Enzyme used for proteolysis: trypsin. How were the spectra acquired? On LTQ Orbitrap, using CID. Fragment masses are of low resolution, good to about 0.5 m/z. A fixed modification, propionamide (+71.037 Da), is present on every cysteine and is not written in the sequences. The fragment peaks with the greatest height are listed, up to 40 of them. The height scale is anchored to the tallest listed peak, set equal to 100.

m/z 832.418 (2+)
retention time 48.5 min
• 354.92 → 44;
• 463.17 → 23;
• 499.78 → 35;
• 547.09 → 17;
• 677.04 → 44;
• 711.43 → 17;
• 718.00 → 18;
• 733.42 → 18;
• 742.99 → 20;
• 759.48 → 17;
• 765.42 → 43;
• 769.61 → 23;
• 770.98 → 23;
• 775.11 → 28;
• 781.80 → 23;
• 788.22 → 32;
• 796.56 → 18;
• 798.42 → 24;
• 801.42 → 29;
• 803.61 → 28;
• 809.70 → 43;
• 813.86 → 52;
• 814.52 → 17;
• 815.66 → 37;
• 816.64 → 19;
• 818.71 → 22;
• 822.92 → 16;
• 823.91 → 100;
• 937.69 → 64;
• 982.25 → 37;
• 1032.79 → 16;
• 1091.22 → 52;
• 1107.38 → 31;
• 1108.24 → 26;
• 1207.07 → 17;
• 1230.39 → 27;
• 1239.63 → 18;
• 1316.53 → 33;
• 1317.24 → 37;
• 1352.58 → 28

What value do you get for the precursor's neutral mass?
The neutral mass is 1662.821 Da, from (m/z − 1.00728) × 2.

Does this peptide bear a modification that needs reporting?
No, none to report.

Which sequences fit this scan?
VVINMGLGDCKDNSK (probable, 90%)

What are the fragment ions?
[(463.17, "y4"), (677.04, "y12^2+"), (733.42, "y13^2+"), (759.48, "b14^2+"), (765.42, "y6"), (937.69, "y8"), (1107.38, "y10"), (1108.24, "y10 isotope"), (1316.53, "b12"), (1352.58, "y12")]

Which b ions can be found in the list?
b12 and b14.

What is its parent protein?
Large ribosomal subunit protein uL5 (rplE, A0A4P9C8B4), residues 34 to 48.